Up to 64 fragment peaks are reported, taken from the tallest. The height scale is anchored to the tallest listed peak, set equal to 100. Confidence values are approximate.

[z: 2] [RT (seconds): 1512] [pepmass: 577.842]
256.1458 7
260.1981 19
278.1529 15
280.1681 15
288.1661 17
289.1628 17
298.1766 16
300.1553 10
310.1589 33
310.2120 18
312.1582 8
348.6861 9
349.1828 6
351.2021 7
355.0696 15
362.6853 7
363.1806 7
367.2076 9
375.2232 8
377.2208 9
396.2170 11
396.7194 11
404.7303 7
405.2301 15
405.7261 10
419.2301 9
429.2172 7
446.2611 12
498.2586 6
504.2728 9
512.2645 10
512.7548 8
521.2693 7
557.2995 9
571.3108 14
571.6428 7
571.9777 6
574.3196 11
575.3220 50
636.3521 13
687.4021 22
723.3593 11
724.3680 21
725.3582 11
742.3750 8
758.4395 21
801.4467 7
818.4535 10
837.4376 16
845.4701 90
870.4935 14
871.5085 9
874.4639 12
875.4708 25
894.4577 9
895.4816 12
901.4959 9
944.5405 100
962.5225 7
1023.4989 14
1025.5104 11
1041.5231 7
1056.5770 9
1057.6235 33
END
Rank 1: PLVSALQADLK (confidence 0.99)
Mods: none
Chemical formula: C52H91N13O16
Calculated mass: 1153.6707 Da
Intensity explained: 37%
Bonds covered: 9 of 10
Precursor neutral mass: 1153.669 Da
Residues the ladder does not order: L10-K11
Ions assigned: 260.1981 y(2), 300.1553 int(ADL), 310.2120 b(3), 375.2232 y(3), 446.2611 y(4), 574.3196 y(5), 687.4021 y(6), 758.4395 y(7), 845.4701 y(8), 895.4816 b(9), 944.5405 y(9), 1057.6235 y(10)

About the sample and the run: The biological material was derived from Myxococcus xanthus. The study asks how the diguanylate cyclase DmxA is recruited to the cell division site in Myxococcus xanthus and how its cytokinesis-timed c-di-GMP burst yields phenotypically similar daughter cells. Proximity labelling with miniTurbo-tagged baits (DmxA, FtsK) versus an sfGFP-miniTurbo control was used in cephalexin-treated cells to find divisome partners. The sample: material: cells; treatment: biotin 100 µM and cephalexin 35 µg/ml; time: 4 h; medium: 1% CTT liquid medium; extract: streptavidin enrichment of biotinylated proteins, on-bead tryptic digest. Proteins were digested with trypsin. The instrument in this experiment was Orbitrap Exploris 480; ions were fragmented by HCD.